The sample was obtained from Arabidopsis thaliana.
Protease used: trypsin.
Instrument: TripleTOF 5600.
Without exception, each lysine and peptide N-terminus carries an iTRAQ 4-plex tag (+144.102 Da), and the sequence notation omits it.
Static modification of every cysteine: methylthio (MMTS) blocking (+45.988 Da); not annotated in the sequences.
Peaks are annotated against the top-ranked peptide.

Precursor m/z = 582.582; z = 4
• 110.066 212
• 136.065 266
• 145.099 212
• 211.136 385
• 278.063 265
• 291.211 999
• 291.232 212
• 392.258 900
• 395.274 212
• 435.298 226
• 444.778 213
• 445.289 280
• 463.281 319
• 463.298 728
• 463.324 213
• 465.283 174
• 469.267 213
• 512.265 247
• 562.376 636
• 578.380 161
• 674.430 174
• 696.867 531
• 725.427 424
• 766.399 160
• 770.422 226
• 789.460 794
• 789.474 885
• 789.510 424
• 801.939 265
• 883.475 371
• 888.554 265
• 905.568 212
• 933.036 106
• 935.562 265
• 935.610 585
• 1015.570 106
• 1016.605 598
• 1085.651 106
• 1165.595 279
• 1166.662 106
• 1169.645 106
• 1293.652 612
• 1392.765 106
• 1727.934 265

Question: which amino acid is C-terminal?
Lysine [K].

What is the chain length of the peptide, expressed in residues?
17 residues in total.

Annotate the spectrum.
* 291.21 = y1
* 392.26 = y2
* 463.30 = y3
* 562.38 = y4
* 725.43 = y5
* 935.56 = y7
* 789.47 = b5
* 888.55 = b6
* 444.78 = b6^2
* 1016.61 = b7
* 1165.60 = b8
* 1293.65 = b9
* 696.87 = b10^2
* 801.94 = b12^2
* 883.48 = b13^2
* 445.29 = y3-18
* 278.06 = internal QC

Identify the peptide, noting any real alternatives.
KSGIDVQCQVPLYVATK
Conf.: 99%
Other possibilities: -

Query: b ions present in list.
b5, b6, b7, b8, b9, b10, b12 and b13.